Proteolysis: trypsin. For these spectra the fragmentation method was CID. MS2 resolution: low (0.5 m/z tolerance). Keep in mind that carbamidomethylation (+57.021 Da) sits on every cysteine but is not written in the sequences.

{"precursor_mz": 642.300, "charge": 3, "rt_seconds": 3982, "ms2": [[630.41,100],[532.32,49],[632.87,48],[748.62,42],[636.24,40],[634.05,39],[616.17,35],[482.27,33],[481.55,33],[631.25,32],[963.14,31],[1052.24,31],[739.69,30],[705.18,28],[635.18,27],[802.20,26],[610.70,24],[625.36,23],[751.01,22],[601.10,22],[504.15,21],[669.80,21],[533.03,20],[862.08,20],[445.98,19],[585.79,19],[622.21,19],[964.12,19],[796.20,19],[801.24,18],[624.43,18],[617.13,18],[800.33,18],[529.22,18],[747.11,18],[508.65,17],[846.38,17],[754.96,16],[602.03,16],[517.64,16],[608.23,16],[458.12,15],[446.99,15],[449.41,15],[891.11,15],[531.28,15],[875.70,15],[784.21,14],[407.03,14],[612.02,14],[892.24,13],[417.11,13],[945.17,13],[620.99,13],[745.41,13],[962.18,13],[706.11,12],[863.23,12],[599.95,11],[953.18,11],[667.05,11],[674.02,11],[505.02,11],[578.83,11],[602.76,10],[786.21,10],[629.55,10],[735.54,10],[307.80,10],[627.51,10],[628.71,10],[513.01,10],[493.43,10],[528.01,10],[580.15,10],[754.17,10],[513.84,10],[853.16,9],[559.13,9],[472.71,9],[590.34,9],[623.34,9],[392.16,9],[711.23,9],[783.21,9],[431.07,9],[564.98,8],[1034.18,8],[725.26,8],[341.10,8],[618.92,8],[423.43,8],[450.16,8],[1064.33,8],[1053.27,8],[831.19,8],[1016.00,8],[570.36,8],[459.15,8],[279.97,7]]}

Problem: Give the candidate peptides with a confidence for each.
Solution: CFVGGLAWATDDQSLER, 99%

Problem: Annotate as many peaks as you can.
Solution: a2 = 279.97, b2 = 307.80, b3 = 407.03, y3 = 417.11, b8 2+ or b4-H2O = 445.98, b9 2+ = 481.55, y8 2+ = 482.27, y4 = 504.15, y9 2+ = 517.64, b10 2+ = 532.32, y10 2+ = 610.70, b6-H2O = 616.17, b6-H2O isotope = 617.13, precursor-H2O 3+ = 636.24, b7 = 705.18, b7 isotope = 706.11, b13 2+ = 711.23, y6 = 747.11, y7 = 862.08, y7 isotope = 863.23, b16 2+ = 875.70, b8 = 891.11, b9 = 962.18, y8 = 963.14, y8 isotope = 964.12, y9 = 1034.18